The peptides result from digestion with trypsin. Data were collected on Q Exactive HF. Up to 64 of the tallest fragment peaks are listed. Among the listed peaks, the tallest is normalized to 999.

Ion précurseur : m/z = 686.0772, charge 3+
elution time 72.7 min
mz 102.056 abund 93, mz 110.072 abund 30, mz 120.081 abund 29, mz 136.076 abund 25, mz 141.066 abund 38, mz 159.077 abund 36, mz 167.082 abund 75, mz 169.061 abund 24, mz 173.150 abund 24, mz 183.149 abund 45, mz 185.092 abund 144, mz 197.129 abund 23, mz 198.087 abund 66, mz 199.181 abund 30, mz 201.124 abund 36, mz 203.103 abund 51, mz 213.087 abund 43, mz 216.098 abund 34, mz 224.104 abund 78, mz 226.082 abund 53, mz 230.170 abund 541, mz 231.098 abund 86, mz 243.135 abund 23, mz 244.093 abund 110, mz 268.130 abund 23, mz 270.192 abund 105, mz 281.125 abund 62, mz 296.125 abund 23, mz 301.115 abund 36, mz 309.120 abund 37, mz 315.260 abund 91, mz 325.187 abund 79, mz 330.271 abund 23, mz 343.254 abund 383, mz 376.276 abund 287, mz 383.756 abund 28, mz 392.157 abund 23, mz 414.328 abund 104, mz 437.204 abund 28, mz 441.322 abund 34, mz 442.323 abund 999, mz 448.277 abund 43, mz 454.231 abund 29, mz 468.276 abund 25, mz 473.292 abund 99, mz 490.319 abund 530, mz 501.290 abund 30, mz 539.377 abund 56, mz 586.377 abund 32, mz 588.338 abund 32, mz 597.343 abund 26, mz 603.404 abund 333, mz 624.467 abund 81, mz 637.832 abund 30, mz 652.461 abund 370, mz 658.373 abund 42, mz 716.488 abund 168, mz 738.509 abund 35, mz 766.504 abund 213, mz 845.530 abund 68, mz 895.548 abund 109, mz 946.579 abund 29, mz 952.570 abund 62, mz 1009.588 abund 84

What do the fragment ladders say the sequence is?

The neutral mass calculated from the precursor m/z 686.0772 and charge 3+ is 2055.210 Da.

y series, C-terminal end first, starting from the mass of water plus a proton (19.018):
y1 376.276: +357.258 = K(+229.16)
y2 490.319: +114.043 = N
y3 603.404: +113.085 = L/I
y4 716.488: +113.084 = L/I
y5 845.530: +129.042 = E
y6 946.579: +101.049 = T
The whole peptide (MH+) lies 1109.64 above the last y ion, matching residues not identified by this step

With a proton (1.007) as the starting point, the b ladder from the N-terminus reads:
b1 343.254: +342.247 = L/I with the terminal +229.16
b2 442.323: +99.069 = V
b3 539.377: +97.054 = P
b4 652.461: +113.084 = L/I
b5 766.504: +114.043 = N
b6 895.548: +129.044 = E
b7 952.570: +57.022 = G
b8 1009.588: +57.018 = G

b 1009.588 plus y 946.579 differs from the neutral mass plus two protons by 101.06 = T

So the match is (tmt)-LVPINEGGTTELLNK(tmt), and its mass works out to 2055.198 Da. The steps do not tell L from I, so the letters chosen there are not shown by the ladders.

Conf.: 0.99
Ions assigned: 376.276 = y1, 490.319 = y2, 603.404 = y3, 716.488 = y4, 845.530 = y5, 946.579 = y6, 343.254 = b1, 442.323 = b2, 539.377 = b3, 652.461 = b4, 766.504 = b5, 895.548 = b6, 952.570 = b7, 1009.588 = b8, 473.292 = y2-NH3, 586.377 = y3-NH3, 315.260 = a1, 414.328 = a2, 624.467 = a4, 738.509 = a5, 141.066 = internal-GT-H2O, 159.077 = internal-GT, 185.092 = internal-TT-H2O, 197.129 = internal-VP, 198.087 = internal-GGT-H2O, 203.103 = internal-TT, 213.087 = internal-TE-H2O, 216.098 = internal-GGT, 226.082 = internal-NE-H2O, 231.098 = internal-TE, 243.135 = internal-EL, 244.093 = internal-NE, 301.115 = internal-NEG, 325.187 = internal-PIN, 454.231 = internal-PINE, 102.056 = imm E, 230.170 = tag ion